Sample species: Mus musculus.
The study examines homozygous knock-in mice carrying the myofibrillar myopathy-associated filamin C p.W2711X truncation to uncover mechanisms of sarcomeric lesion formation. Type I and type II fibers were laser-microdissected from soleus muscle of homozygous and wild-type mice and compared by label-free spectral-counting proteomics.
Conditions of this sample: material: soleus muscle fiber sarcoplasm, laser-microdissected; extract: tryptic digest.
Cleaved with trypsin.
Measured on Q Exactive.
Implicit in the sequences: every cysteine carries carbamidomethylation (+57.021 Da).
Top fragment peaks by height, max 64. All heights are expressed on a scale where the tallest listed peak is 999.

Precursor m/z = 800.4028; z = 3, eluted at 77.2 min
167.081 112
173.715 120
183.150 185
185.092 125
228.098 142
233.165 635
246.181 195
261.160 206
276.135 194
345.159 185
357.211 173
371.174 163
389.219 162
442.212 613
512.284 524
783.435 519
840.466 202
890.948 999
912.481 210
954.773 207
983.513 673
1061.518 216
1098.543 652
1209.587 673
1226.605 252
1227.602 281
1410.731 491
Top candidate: LFQTEPLCAIQDAEGTIHEVK - firm, 99%
Modified residues: only the fixed ones
Explained intensity: 81%
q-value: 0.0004
From protein: Xin actin-binding repeat-containing protein 1 (Xirp1, O70373)
Location: 234-254
Neutral mass: 2398.187 Da
Stretches of unproven order: L1-F2, T4-E5, P6-C8, A9-I10, G15-I17, H18-E19, V20-K21
Ions assigned:
- 246.181: y2 +VK
- 512.284: y4 +HE
- 783.435: y7 +GTI
- 912.481: y8 +E
- 983.513: y9 +A
- 1098.543: y10 +D
- 1226.605: y11 +Q
- 1410.731: y13 +AI
- 890.948: y16++ +PLC
- 261.160: b2 +LF
- 389.219: b3 +Q
- 357.211: y3-H2O
- 1061.518: y19-NH3++
- 233.165: a2
- 276.135: internal FQ
- 345.159: internal LCA
- 371.174: internal PLC
- 442.212: internal PLCA
- 1227.602: y11 isotope